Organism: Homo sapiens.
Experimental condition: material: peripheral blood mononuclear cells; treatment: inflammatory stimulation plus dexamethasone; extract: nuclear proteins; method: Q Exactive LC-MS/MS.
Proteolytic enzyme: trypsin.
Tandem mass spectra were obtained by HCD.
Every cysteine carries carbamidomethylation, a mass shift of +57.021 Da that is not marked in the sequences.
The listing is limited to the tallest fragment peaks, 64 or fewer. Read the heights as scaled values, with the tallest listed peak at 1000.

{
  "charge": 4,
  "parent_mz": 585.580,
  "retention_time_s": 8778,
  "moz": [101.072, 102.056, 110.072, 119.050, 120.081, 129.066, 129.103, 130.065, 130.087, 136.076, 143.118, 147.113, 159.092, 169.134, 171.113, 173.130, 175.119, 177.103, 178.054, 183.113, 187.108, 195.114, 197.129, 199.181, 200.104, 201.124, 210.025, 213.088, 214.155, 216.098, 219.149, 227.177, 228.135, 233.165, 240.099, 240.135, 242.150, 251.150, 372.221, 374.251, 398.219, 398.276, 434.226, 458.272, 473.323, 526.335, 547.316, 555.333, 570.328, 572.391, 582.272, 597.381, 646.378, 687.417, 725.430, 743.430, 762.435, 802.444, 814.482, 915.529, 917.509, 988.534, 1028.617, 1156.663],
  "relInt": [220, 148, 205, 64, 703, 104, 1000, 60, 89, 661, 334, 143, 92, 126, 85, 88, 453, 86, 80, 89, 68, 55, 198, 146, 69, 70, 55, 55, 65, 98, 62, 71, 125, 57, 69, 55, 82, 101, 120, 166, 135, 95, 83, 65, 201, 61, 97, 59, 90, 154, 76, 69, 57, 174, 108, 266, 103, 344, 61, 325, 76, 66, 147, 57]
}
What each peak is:
175.119	y1 +R
374.251	y3 +AK
473.323	y4 +V
572.391	y5 +V
687.417	y6 +D
802.444	y7 +D
915.529	y8 +L
458.272	y8²⁺
1028.617	y9 +L
1156.663	y10 +Q
171.113	b2 +GL
398.276	b4 +KV
526.335	b5 +Q
597.381	b6 +A
725.430	b7 +Q
570.328	y10-NH3²⁺
143.118	a2
101.072	Q immonium
102.056	E immonium
Ranked matches:
1. GLKVQAQLN[Deamidated]TEQLLDDVVAKR [fair, 75%]
2. GLKVQAQLNTEQ[Deamidated]LLDDVVAKR [speculative, 15%]
Positional isomers that this scan does not fully resolve.
Neutral mass: 2338.291 Da